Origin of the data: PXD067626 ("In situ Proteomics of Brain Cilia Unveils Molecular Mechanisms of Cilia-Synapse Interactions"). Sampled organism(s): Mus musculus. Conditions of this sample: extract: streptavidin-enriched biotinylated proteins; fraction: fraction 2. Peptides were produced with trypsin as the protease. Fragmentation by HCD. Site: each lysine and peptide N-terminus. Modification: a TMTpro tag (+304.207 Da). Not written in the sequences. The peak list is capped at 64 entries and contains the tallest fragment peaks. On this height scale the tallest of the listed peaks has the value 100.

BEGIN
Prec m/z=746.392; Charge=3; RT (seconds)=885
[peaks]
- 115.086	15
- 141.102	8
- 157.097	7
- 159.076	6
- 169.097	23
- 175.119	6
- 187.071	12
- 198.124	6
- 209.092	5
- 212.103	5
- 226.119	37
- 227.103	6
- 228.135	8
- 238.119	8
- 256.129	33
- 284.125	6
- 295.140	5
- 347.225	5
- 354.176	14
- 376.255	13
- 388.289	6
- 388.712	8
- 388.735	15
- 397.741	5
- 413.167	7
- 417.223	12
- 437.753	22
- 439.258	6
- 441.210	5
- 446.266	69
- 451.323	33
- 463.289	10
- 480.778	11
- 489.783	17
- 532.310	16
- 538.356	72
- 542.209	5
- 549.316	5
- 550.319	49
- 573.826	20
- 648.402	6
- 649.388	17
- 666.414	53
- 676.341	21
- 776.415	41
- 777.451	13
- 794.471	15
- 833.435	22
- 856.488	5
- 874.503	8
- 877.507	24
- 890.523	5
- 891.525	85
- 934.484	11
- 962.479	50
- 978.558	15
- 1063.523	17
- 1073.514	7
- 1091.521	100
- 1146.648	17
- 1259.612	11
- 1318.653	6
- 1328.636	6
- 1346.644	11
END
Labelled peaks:
141.102	PA-CO internal
159.076	AS internal
169.097	PA internal
187.071	EG internal
198.124	PQ-CO internal
209.092	PE-H2O internal
226.119	PQ internal
227.103	PE internal
238.119	PAS-H2O internal
256.129	PAS internal
284.125	PEG internal
354.176	PQQ internal
376.255	b(1)
388.735	y(4)-H2O^2+
397.741	y(4)^2+
413.167	PEGE internal
437.753	y(5)-NH3^2+
441.210	SPQQ internal
446.266	y(5)^2+
451.323	y(1)
463.289	b(2)
480.778	y(6)-H2O^2+
489.783	y(6)^2+
532.310	b(3)-H2O
538.356	y(2)
542.209	PEGEE internal
550.319	b(3)
573.826	y(8)^2+
648.402	y(3)-H2O
649.388	y(3)-NH3
666.414	y(3)
776.415	b(5)
777.451	y(4)-NH3
794.471	y(4)
833.435	b(6)
874.503	y(5)-NH3
891.525	y(5)
934.484	a(7)
962.479	b(7)
978.558	y(6)
1063.523	a(8)
1073.514	b(8)-H2O
1091.521	b(8)
1146.648	y(8)
1259.612	b(10)
1318.653	a(11)
1328.636	b(11)-H2O
1346.644	b(11)
Peptide: ASSPEGEEPASPQQSK - firm, 99%
Modified residues: only the fixed ones
Calculated monoisotopic mass: 2236.1469 Da
Share of listed intensity explained: 88%
Backbone bonds with an ion: 13 of 15
Protein: Partitioning defective 3 homolog B (Pard3b, Q9CSB4)
Residues: 336-351
Organism: Mus musculus
Residues whose order the peaks leave open: P4-E5, P9-A10